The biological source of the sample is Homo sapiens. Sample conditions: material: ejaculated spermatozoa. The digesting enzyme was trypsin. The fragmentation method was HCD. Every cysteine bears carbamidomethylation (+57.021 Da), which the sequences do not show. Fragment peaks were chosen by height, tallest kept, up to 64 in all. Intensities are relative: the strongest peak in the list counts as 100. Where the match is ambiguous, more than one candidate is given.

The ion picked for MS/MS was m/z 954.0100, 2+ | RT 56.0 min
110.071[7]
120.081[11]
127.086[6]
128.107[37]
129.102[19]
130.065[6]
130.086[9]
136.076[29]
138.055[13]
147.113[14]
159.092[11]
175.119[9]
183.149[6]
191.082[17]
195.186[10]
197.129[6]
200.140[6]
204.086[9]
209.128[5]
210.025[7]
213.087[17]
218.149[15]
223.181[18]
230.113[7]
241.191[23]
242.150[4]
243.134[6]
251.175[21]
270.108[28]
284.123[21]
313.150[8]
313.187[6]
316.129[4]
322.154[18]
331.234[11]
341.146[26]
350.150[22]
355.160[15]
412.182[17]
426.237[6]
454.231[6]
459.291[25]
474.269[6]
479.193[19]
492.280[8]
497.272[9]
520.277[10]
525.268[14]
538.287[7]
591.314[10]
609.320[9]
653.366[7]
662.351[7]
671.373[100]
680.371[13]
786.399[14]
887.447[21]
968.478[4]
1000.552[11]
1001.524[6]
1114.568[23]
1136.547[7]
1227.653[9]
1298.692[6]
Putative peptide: [Acetyl]-LLGPDAAINLTDPDGALAK - high
Mods: acetylation on the N-terminus; Calculated monoisotopic mass: 1906.0048 Da; Matched intensity: 61%; Backbone bonds with an ion: 11 of 18; Protein's organism: Homo sapiens; Order not shown by the fragments: L1-D5, N9-L10, P13-D14, G15-A16
Explained peaks: 128.107 is a1, 129.102 is y1-H2O, 130.086 is y1-NH3, 147.113 is y1, 200.140 is y2-H2O, 213.087 is internal PD, 218.149 is y2, 241.191 is a2, 242.150 is internal GAL, 251.175 is b2-H2O, 270.108 is internal GPD, 284.123 is internal PDA, 313.187 is internal GALA, 331.234 is y3, 341.146 is internal GPDA, 355.160 is internal PDAA, 454.231 is internal PDGAL, 459.291 is y5, 520.277 is b5-H2O, 525.268 is internal PDGALA, 538.287 is b5, 591.314 is b6-H2O, 609.320 is b6, 653.366 is y7-H2O, 662.351 is b7-H2O, 671.373 is y7, 786.399 is y8, 887.447 is y9, 1114.568 is y11, 1227.653 is y12, 1298.692 is y13